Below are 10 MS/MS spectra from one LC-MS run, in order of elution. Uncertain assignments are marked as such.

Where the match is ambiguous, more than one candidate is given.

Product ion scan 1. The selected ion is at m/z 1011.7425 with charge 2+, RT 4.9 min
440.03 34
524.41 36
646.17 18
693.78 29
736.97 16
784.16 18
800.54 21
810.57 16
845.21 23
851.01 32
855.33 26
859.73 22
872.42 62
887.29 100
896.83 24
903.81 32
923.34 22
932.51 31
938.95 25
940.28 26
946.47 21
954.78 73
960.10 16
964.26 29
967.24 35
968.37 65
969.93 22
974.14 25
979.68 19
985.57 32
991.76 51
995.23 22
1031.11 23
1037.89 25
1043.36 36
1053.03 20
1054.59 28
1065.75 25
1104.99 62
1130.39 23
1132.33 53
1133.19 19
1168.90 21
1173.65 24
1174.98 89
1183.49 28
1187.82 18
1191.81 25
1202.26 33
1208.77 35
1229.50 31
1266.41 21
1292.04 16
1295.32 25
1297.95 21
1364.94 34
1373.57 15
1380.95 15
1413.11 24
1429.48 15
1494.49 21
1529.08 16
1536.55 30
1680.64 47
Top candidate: none found

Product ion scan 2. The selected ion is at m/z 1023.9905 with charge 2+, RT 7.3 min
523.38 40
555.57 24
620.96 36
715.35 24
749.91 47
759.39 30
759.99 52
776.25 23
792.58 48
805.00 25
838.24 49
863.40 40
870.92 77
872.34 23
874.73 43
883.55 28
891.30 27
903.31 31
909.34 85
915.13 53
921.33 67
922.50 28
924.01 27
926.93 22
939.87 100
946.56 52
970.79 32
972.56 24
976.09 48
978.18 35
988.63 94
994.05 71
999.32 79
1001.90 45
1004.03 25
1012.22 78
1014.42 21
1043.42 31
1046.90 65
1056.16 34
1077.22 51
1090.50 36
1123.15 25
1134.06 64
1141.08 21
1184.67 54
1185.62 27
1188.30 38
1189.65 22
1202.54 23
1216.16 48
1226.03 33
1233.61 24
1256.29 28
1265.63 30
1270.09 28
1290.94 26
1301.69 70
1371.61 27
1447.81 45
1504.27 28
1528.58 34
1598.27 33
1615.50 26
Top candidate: unidentified

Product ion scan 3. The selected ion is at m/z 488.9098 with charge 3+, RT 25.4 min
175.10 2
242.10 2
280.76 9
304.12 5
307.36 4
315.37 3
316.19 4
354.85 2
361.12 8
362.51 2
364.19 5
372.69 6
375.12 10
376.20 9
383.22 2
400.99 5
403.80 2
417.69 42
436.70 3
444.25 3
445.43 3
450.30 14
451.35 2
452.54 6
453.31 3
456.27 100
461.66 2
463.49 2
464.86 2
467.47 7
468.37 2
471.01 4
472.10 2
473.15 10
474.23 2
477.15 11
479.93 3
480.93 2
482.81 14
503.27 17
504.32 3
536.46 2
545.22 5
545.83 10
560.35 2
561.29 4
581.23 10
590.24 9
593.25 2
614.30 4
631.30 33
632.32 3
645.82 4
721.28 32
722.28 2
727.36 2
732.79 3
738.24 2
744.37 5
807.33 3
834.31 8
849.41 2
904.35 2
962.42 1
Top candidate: [+229.1629]-AEC[+57.0215]MLQQAER (99%)
What each peak is: 304.12 y2, 316.19 y5(2+), 361.12 b4(2+), 372.69 y6(2+), 375.12 y3, 417.69 b5(2+), 473.15 b6-18(2+) or b6-17(2+), 482.81 precursor-18(3+), 503.27 y4, 504.32 y4 iso1, 545.83 b7(2+), 581.23 b8(2+), 590.24 b3, 614.30 y5-17, 631.30 y5, 632.32 y5 iso1, 645.82 b9(2+), 721.28 b4, 722.28 b4 iso1, 744.37 y6, 834.31 b5, 962.42 b6

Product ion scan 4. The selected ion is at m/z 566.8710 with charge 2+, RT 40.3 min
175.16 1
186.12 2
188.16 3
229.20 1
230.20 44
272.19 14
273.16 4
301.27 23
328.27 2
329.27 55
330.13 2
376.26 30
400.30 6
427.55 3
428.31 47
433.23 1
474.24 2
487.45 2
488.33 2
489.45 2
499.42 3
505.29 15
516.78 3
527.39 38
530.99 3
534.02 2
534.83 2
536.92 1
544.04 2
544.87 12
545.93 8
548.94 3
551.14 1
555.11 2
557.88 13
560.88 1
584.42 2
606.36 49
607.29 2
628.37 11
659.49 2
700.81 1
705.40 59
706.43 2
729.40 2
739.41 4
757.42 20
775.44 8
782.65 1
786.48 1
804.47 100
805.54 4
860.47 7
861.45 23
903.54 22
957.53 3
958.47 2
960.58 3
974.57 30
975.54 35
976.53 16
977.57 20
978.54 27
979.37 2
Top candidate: none found

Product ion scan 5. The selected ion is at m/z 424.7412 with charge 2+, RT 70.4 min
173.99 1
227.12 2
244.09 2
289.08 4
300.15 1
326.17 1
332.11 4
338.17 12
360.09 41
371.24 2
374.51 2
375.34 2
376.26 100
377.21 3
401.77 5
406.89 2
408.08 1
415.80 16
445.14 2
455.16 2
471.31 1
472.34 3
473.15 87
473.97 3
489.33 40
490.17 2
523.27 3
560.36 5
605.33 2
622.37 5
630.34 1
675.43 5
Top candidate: unassigned

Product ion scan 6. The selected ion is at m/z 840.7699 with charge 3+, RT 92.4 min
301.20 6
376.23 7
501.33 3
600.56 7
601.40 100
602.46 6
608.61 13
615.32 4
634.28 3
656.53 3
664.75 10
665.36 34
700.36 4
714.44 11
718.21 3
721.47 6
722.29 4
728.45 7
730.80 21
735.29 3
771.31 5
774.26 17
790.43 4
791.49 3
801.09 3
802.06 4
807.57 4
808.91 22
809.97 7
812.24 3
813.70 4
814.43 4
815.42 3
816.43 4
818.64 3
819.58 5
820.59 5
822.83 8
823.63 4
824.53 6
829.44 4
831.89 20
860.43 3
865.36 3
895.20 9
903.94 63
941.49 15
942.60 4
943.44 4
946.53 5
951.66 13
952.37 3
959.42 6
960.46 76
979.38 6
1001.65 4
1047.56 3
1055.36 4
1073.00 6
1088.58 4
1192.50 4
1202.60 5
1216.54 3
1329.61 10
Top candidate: [+229.1629]-GDVNLNVNM[+15.9949]GSNSQMIPQK[+229.1629] (98%)
What each peak is: 301.20 y3(2+), 376.23 y1, 501.33 b3, 601.40 y3, 602.46 y3 iso1, 615.32 b4, 664.75 b11-18(2+), 700.36 a5, 714.44 y4, 728.45 b5, 730.80 b12(2+), 774.26 b13(2+), 790.43 y12(2+), 814.43 a6, 831.89 y13-17(2+), 895.20 b15-18(2+), 903.94 b15(2+), 941.49 b7, 942.60 b7 iso1, 951.66 b16-18(2+), 960.46 b16(2+), 1073.00 b18(2+), 1202.60 b9, 1329.61 b11-17

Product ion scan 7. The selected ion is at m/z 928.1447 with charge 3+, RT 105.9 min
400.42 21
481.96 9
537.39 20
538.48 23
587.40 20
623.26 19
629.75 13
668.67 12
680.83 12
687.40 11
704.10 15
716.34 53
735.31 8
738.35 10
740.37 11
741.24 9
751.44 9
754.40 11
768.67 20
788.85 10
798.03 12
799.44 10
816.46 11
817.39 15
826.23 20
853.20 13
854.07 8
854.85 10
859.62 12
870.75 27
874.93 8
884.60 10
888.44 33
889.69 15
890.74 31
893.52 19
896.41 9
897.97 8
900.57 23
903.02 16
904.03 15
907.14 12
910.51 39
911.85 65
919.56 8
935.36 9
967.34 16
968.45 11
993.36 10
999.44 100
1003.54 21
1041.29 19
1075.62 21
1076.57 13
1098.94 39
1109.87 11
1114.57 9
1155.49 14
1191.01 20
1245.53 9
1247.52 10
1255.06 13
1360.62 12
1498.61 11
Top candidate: not identified

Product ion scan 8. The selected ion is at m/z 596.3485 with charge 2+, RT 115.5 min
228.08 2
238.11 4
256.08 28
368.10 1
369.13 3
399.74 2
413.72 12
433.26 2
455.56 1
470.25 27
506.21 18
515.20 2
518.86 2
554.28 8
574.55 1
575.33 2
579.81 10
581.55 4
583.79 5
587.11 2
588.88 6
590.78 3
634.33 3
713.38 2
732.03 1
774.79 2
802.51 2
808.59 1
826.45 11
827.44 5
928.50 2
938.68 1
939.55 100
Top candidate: unidentified

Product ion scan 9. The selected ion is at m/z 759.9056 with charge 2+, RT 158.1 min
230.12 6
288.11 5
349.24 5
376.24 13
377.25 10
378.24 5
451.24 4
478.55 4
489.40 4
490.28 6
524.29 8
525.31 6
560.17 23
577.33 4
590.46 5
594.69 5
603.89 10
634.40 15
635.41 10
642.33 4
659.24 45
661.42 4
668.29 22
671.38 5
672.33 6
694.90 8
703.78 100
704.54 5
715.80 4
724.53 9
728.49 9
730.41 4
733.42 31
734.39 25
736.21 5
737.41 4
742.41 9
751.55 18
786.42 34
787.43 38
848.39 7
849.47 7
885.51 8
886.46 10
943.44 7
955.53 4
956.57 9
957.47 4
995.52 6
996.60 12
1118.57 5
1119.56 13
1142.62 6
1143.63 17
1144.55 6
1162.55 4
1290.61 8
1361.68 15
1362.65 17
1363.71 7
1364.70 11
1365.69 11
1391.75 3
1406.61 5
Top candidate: no confident match

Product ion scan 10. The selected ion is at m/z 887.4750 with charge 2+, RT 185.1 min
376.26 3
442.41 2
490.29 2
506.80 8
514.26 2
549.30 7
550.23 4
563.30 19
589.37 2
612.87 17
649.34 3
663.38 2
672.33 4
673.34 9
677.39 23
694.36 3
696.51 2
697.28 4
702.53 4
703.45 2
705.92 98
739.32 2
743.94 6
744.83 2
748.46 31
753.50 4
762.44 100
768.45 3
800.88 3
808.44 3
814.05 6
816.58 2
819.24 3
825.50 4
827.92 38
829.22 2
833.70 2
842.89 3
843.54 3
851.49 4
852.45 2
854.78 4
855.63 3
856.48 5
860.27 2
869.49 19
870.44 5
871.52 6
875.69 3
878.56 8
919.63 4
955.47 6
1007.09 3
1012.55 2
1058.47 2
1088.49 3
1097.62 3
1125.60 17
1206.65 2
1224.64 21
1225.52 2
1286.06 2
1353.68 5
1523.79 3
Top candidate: not identified

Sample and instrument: The biological source of the sample is Homo sapiens. Sample conditions: run type: fraction series; strain: Jurkat; material: cells; health: T-cell acute lymphoblastic leukemia cell line; time: 4 hours; tmt channels: vehicle (DMSO) x3, ALV1 1 µM, ALV2 1 µM; fraction: 5. The digest was prepared with trypsin. These are CID spectra acquired on Orbitrap Fusion Lumos. Expect fragment mass errors of up to 0.5 m/z.